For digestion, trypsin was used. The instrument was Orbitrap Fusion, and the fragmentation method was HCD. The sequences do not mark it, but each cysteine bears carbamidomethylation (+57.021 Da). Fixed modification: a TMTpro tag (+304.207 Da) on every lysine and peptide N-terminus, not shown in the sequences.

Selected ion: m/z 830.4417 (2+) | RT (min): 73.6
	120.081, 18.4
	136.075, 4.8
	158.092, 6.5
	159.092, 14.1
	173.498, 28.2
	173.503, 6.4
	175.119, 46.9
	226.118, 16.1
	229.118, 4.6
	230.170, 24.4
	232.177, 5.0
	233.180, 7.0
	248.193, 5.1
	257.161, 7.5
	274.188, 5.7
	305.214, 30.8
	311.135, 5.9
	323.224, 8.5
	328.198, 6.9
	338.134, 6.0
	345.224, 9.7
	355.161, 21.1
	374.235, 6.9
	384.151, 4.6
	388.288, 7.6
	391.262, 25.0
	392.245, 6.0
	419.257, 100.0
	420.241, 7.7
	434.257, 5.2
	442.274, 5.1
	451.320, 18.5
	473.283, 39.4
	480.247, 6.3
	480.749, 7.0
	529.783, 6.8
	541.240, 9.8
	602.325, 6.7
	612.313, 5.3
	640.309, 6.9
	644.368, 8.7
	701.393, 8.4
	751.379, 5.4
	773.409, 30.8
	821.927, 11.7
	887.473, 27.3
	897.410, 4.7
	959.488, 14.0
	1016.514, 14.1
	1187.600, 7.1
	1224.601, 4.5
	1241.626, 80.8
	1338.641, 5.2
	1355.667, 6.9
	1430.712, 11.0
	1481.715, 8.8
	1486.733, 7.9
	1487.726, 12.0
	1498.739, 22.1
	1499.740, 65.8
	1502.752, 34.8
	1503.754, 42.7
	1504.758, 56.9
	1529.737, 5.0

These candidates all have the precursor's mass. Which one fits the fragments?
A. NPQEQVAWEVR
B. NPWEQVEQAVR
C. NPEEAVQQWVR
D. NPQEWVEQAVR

NPQEWVEQAVR, listed as D. The b and y ion matches total 8 for A, 10 for B, 4 for C and 14 for D.

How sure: 99%
Assignments: y1-NH3 (158.092); W immonium (159.092); y1 (175.119); int PQ (226.118); int VE (229.118); y2-NH3 (257.161); y2 (274.188); whole tag (305.214); y3-NH3 (328.198); y3 (345.224); int PQE (355.161); a1 (391.262); b1 (419.257); y4 (473.283); int PQEW (541.240); y5 (602.325); y10-H2O^2 (612.313); int PQEWV (640.309); b3 (644.368); y6 (701.393); b4 (773.409); precursor-NH3^2 (821.927); y7 (887.473); b5 (959.488); y8 (1016.514); b7 (1187.600); y10-NH3 (1224.601); y10 (1241.626)